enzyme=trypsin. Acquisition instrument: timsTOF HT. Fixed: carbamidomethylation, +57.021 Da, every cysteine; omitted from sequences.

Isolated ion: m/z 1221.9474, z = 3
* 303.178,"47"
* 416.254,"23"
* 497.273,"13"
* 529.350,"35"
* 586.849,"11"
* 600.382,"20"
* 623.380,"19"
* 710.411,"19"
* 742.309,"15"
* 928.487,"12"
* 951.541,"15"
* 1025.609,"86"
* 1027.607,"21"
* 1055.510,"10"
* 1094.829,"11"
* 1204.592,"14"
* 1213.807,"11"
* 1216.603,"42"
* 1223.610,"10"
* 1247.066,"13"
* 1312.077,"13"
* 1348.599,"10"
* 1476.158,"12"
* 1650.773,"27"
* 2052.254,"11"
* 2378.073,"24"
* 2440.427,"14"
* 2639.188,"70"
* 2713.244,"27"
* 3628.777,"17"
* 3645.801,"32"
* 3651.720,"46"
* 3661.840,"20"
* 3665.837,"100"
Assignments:
y2 +QR: 303.178
y3 +I: 416.254
y4 +L: 529.350
y5 +A: 600.382
y10: 1025.609
y11++ +F: 586.849
y26: 2713.244
b6: 623.380
b7 +S: 710.411
b10 +LGA: 951.541
b24: 2378.073
b26 +NF: 2639.188
y26-NH3++: 1348.599
internal PAGSIA: 497.273
Proposed peptides:
#1 VVPVDLSLGAGNTSTSGCEAEDFANFPAGSIALIQR 90%
Mods: only the fixed ones; Elemental formula: C158H251N43O55S; Theoretical neutral mass: 3662.7886 Da; Explained intensity: 48%; Measured neutral mass: 3662.820 Da